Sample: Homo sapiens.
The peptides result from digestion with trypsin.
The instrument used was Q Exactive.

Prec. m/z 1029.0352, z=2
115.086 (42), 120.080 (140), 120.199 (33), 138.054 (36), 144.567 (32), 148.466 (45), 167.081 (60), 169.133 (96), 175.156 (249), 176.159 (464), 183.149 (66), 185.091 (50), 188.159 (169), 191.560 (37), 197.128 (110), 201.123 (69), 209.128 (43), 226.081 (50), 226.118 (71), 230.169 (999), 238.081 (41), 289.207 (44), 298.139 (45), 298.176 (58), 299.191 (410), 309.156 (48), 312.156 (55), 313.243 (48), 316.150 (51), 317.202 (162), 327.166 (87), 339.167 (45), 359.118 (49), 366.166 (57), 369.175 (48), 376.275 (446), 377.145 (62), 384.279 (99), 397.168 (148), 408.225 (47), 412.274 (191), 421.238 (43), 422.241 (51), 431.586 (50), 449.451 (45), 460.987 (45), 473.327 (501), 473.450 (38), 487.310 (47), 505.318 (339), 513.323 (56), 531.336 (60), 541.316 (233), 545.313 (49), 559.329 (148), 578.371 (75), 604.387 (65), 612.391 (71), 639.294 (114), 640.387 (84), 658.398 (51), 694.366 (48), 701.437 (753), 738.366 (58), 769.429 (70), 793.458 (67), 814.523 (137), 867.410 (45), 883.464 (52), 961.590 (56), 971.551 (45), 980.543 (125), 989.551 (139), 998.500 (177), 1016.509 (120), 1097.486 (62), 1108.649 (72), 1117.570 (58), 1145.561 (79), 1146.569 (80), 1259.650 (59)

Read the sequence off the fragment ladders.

For precursor m/z 1029.0352 and charge 2+: neutral mass 2056.056 Da.

From the C-terminus, the y series, with water plus one proton (19.018) as its origin:
y1 376.275: +357.257 = K(+229.16)
y2 505.318: +129.043 = E
y3 604.387: +99.069 = V
y4 701.437: +97.050 = P
y5 814.523: +113.086 = L/I
y6 961.590: +147.067 = F
The gap from the last y ion to the whole peptide (MH+) is 1095.47, which corresponds to residues not identified by this step

From the N-terminus, the b series, with one proton (1.007) as its origin:
b1 397.168: +396.161 = S(+79.97) with the terminal +229.16
b3 639.294: +242.126 = perhaps E + L/I (order unknown)
b4 738.366: +99.072 = V
b5 867.410: +129.044 = E

Joining the ladders at b 867.410 and y 961.590: 229.07 = perhaps D + N (order unknown)

Reading, N- to C-terminus: (+229.16)-S(+79.97)[gap 242.126]VE[gap 229.07]FLPVEK(+229.16) (unresolved stretches are given as masses). L stands for leucine or isoleucine, which have the same mass.

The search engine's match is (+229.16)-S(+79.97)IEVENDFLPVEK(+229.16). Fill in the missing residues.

Gap 242.126 -> IE (242.127)
Gap 229.07 -> ND (229.070)
The peptide's calculated mass is 2056.054 Da.

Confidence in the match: high, 99%
Fragment assignments:
| m/z | ion |
|---|---|
| 376.275 | y(1) |
| 505.318 | y(2) |
| 604.387 | y(3) |
| 701.437 | y(4) |
| 814.523 | y(5) |
| 961.590 | y(6) |
| 397.168 | b(1) |
| 639.294 | b(3) |
| 738.366 | b(4) |
| 867.410 | b(5) |
| 487.310 | y(2)-18 |
| 412.274 | b(2)-98 |
| 541.316 | b(3)-98 |
| 640.387 | b(4)-98 |
| 769.429 | b(5)-98 |
| 883.464 | b(6)-98 |
| 998.500 | b(7)-98 |
| 1145.561 | b(8)-98 |
| 369.175 | a(1) |
| 359.118 | int END |
| 377.145 | int NDF |
| 120.080 | imm(F) |
| 230.169 | cleaved tag |
| 1146.569 | b(8)-98 iso1 |